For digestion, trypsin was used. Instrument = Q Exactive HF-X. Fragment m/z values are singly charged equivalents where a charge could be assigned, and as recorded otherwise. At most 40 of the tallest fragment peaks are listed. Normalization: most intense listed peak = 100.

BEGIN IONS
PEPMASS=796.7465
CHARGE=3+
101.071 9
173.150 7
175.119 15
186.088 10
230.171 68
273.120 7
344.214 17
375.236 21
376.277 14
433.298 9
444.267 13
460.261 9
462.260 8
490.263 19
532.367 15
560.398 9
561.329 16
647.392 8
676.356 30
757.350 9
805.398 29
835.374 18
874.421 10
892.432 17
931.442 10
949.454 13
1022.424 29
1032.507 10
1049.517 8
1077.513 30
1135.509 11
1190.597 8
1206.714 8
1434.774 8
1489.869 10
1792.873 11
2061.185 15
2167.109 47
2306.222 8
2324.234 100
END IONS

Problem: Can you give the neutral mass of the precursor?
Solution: (m/z − 1.00728) × 3 = 2387.218 Da.

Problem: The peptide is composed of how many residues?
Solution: It contains 15 residues.

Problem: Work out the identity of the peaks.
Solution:
- cleaved tag, 230.171
- y1, 376.277
- y2, 433.298
- b2, 460.261
- y3, 532.367
- y4, 647.392
- b10-17^2, 805.398
- b5, 835.374
- y7, 1206.714
- y10-64, 1489.869
- b12-64, 1792.873

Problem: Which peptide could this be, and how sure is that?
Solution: [TMT6plex]-TEMEDLM[Oxidation]SSK[TMT6plex]DDVGK[TMT6plex]
Assignment confidence: confident

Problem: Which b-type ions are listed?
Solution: b2 and b5.

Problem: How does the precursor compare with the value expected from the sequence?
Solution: The calculated m/z is 796.7462, so the error is +0.3 ppm.

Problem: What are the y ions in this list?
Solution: y1, y2, y3, y4 and y7.